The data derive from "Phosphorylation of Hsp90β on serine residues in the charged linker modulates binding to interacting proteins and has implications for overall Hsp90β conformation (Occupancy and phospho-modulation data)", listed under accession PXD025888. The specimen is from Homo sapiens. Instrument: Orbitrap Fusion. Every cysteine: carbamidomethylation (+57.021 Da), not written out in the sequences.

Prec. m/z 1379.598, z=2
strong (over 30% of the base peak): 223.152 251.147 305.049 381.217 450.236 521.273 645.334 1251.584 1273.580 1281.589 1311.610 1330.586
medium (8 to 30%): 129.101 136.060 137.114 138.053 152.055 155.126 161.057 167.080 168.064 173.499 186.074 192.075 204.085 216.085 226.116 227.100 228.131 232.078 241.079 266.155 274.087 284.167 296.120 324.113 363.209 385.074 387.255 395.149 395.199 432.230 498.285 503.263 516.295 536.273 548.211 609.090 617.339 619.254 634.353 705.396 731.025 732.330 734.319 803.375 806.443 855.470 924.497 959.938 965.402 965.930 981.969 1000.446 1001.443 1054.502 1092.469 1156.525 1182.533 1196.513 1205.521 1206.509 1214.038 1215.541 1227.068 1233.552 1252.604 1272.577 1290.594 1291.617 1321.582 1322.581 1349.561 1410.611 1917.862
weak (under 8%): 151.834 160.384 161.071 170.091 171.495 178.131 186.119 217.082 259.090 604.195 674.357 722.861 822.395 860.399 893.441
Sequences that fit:
  HIK[+8.0142]EEPLS[+79.9663]EEEPCTSTAIAS[+79.9663]PEK[+8.0142] (confidence 99%)
Modified residues: a heavy SILAC label on K3, phosphorylation on S8, phosphorylation on S20 and a heavy SILAC label on K23
Elemental formula: C97[13C]12H178N24[15N]4O48P2S
Matched intensity: 48%
Cleavages seen: 14 of 22
Species: Homo sapiens
Stretches of unproven order: H1-I2, P6-L7, S8-E11, P12-C13, T14-T16
Peak identities:
- y1, 155.126
- y2, 284.167
- y3, 381.217
- y4, 548.211
- y5, 619.254
- y6, 732.330
- y7, 803.375
- y10, 1092.469
- y12, 1349.561
- b2, 251.147
- b3, 387.255
- b4, 516.295
- b5, 645.334
- b7, 855.470
- y1-H2O, 137.114
- y2-H2O, 266.155
- y3-H2O, 363.209
- y4-H3PO4, 450.236
- y5-H3PO4, 521.273
- y6-H3PO4, 634.353
- y7-H3PO4, 705.396
- y8-H3PO4, 806.443
- y12-H3PO4, 1251.584
- y21-H3PO4^2+, 1205.521
- b4-H2O, 498.285
- b8-H3PO4, 924.497
- b11-H3PO4, 1311.610
- a2, 223.152
- a5, 617.339
- parent-H3PO4^2+, 1330.586
- internal-EP, 227.100
- internal-EE-H2O, 241.079
- internal-EE, 259.090
- internal-K[+8.0142]EE, 395.199
- y12-H3PO4 13C, 1252.604